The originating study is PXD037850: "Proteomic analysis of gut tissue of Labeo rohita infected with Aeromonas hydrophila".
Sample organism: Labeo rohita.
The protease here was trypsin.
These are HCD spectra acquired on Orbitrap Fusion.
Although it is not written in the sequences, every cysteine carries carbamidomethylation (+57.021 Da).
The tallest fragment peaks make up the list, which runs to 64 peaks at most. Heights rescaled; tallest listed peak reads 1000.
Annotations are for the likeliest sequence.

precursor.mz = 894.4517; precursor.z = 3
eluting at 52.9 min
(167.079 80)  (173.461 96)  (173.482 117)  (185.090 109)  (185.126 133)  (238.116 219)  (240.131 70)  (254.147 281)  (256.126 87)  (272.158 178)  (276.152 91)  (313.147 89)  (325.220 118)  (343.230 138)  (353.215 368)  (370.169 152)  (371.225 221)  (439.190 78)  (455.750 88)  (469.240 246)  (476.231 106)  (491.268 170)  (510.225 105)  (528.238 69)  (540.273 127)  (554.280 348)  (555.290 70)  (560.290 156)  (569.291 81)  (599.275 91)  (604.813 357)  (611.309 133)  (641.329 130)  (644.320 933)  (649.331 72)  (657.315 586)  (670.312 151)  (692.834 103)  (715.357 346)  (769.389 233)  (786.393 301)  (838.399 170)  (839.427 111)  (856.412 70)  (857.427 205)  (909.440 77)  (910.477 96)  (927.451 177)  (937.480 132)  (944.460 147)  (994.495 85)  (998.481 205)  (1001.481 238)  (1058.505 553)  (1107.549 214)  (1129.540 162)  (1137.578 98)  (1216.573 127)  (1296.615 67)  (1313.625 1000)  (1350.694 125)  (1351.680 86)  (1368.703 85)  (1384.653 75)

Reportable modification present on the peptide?
No modification to report.

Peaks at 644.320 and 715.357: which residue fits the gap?
That is a gap of 71.037, so it matches alanine (A) (residue mass 71.037).

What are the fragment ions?
276.152,y2
476.231,y4
644.320,y6
715.357,y7
786.393,y8
857.427,y9
944.460,y10
1001.481,y11
1058.505,y12
1129.540,y13
1216.573,y14
1313.625,y15
657.315,y15++
1384.653,y16
692.834,y16++
185.126,b2
272.158,b3
371.225,b4
1368.703,b17
839.427,y9-H2O
998.481,y24-NH3++
254.147,b3-H2O
353.215,b4-H2O
1137.578,b14-H2O
1350.694,b17-H2O
343.230,a4
167.079,int. PS-H2O
185.090,int. PS
238.116,int. APS-H2O
240.131,int. AAP
256.126,int. APS
313.147,int. PSAG
370.169,int. PSGGA
469.240,int. PSGGAV

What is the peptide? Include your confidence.
LASVPSGGAVAASSAAAPSAGGSAAAPAAEEK [firm]

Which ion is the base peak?
m/z: 1313.625 | Ion: y15 | Description: the last 15 residues (PSAGGSAAAPAAEEK), charge 1+

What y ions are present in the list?
y2, y4, y6, y7, y8, y9, y10, y11, y12, y13, y14, y15 and y16.

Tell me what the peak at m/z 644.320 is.
m/z 644.320 is identified as y6, representing the last 6 residues (PAAEEK), charge 1+.

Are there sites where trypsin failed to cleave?
The peptide contains none.